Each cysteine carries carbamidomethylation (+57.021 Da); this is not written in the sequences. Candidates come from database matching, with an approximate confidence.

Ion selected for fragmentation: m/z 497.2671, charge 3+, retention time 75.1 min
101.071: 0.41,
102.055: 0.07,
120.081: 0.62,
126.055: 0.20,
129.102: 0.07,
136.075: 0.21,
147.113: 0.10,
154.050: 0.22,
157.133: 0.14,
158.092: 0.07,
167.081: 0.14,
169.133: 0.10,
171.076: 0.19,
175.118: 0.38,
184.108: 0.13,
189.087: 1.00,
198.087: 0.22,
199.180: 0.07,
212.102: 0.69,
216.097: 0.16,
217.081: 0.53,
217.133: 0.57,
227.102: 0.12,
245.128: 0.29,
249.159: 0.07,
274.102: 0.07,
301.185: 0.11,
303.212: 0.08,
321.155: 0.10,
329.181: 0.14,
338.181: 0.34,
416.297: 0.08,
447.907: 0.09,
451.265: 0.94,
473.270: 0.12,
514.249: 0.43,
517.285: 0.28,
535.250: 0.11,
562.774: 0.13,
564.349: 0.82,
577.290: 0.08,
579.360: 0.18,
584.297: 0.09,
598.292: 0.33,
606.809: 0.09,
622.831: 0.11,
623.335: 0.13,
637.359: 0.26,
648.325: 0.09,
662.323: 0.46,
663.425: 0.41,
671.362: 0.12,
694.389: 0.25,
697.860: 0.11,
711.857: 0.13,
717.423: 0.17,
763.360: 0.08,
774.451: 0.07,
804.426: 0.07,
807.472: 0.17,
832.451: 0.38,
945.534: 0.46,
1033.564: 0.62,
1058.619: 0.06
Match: SEGSAILDAIRTEK
Confidence: near certain, 98%
Elemental formula: C62H108N18O24
Error: +0.7 ppm
Intensity explained: 25%
Cleavages seen: 7 of 13
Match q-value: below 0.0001
Annotated peaks:
immonium E 102.06
y1-H2O 129.10
y1 147.11
a2 189.09
int. GSA-H2O 198.09
int. GSA 216.10
b2 217.08
b3 274.10
int. GSAI 329.18
y8++ 473.27
y12++ 637.36
y6 717.42
y7 832.45
y8 945.53
y9 1058.62
Likely also present: FPPNPEIDYIKR, 3+, precursor 496.93. Ions: y1 175.12, b2 245.13, y2 303.21, y3 416.30, y4 579.36, y5 694.39, y6 807.47, y8 1033.56

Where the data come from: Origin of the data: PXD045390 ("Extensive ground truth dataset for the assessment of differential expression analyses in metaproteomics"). Digestion protease: trypsin. Mass spectrometer: Orbitrap Exploris 480. Fragmentation method: HCD.